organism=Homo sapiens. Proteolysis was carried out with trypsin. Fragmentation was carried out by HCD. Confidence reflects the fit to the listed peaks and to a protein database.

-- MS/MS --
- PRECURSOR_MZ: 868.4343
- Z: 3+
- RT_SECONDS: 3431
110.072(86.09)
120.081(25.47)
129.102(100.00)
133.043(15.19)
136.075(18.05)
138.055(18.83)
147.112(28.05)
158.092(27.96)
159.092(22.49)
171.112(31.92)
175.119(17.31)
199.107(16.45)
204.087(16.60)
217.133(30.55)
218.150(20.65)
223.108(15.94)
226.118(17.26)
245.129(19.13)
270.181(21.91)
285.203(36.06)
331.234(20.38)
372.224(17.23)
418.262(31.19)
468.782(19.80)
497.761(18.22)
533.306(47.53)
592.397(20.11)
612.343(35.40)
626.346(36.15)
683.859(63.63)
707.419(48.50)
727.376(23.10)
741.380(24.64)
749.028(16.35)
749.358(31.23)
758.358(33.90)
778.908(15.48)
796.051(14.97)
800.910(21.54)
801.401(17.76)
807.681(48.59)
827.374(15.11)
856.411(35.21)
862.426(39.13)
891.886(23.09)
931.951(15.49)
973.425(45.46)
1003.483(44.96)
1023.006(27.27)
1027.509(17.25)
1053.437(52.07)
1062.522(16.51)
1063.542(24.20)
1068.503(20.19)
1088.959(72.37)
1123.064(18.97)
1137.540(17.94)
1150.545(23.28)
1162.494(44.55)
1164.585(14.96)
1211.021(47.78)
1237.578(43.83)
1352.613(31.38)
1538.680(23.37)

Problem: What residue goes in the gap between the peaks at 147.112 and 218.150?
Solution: Here the gap is 71.038, a match for alanine (A) with its residue mass of 71.037.

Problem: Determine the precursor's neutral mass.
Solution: Evaluating 3 × (m/z − 1.00728) gives 2602.281 Da.

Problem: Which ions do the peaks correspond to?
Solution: immonium H = 110.072, immonium F = 120.081, y1-H2O = 129.102, y1 = 147.112, immonium W = 159.092, y2 = 218.150, b2 = 285.203, y3 = 331.234, b7^2 = 418.262, b8^2 = 468.782, b9^2 = 533.306, b5 = 592.397, y6 = 612.343, b10^2 = 626.346, b11^2 = 683.859, b6 = 707.419, b12^2 = 727.376, y7 = 741.380, b13^2 = 800.910, y8 = 856.411, p-H2O^3 = 862.426, b15^2 = 931.951, y9 = 1003.483, b18^2 = 1068.503, y10 = 1150.545, y11 = 1237.578, y12 = 1352.613, y13 = 1538.680

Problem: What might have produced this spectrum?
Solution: RKPPIDKTEWDSFFDESGHLAK
Chance of being right: 0.99

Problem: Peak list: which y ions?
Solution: y1, y2, y3, y6, y7, y8, y9, y10, y11, y12 and y13.

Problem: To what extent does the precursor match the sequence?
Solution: Since the calculated m/z is 868.4345, the error works out to -0.2 ppm.